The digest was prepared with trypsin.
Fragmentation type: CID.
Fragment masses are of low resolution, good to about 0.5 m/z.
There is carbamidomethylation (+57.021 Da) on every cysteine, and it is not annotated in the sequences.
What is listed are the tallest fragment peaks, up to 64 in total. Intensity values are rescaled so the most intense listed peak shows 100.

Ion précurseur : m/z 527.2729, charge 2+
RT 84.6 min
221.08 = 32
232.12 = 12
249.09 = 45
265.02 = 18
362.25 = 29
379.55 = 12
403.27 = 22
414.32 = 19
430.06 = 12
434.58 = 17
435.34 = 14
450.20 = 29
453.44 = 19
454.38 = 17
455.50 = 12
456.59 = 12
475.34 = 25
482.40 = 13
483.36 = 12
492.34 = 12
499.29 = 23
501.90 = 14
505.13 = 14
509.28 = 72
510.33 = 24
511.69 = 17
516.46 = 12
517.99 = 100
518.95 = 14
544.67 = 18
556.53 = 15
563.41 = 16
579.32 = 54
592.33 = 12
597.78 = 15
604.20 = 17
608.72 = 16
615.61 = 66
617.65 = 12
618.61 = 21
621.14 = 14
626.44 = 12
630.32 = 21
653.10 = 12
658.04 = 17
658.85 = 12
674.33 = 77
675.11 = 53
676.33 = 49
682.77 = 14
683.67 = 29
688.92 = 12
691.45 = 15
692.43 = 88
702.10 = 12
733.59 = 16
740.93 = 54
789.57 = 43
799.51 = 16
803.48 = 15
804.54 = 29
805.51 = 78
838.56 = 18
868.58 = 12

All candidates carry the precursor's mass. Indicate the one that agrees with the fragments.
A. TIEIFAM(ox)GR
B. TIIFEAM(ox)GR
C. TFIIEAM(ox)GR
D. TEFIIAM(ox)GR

It's C: TFIIEAM(ox)GR. Compare the matched b and y ions: 6 for A, 7 for B, 12 for C and 7 for D.

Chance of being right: 0.99
Annotation: 221.08 = a2, 232.12 = y2, 249.09 = b2, 362.25 = b3, 403.27 = y7(2+), 450.20 = y4, 475.34 = b4, 517.99 = precursor-H2O(2+), 579.32 = y5, 692.43 = y6, 805.51 = y7